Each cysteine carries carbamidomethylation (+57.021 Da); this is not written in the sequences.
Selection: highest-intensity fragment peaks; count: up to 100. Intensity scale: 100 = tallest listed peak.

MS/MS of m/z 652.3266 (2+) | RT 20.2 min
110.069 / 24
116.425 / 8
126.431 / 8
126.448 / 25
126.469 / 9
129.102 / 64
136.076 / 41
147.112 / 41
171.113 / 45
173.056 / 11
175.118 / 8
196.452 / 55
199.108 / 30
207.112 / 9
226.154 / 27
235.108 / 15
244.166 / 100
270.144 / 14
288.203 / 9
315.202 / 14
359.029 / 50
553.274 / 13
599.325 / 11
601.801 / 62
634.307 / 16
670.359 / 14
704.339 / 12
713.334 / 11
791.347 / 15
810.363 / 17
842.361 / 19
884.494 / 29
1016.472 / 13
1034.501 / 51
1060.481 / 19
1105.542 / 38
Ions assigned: 147.112: y1 +K | 244.166: y2 +P | 315.202: y3 +A | 599.325: y5 +HF | 670.359: y6 +A | 1034.501: y9 +SNY | 1105.542: y10 +A | 553.274: y10^2 | 601.801: y11^2 +P | 199.108: b2 +TP | 270.144: b3 +A | 1060.481: b10 | 129.102: y1-H2O | 226.154: y2-H2O | 171.113: a2 | 207.112: internal YA-CO | 235.108: internal YA | 110.069: imm H | 136.076: imm Y
Candidates:
* TPASNYAHFAPK | high
Mods: none | Formula: C60H86N16O17 | Theoretical neutral mass: 1302.6357 Da | Intensity explained: 67% | Cleavages seen: 8 of 11 | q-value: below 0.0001 | Species: Sordaria macrospora | Neutral mass: 1302.639 Da | Residues the ladder does not order: S4-Y6, H8-F9

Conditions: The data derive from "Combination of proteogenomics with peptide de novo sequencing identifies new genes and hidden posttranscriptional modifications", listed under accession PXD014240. The sample material stems from Sordaria macrospora. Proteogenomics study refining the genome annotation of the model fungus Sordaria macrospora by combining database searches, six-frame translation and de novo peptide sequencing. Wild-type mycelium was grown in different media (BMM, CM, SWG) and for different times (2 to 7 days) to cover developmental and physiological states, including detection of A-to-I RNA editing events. Protein digestion was performed with trypsin.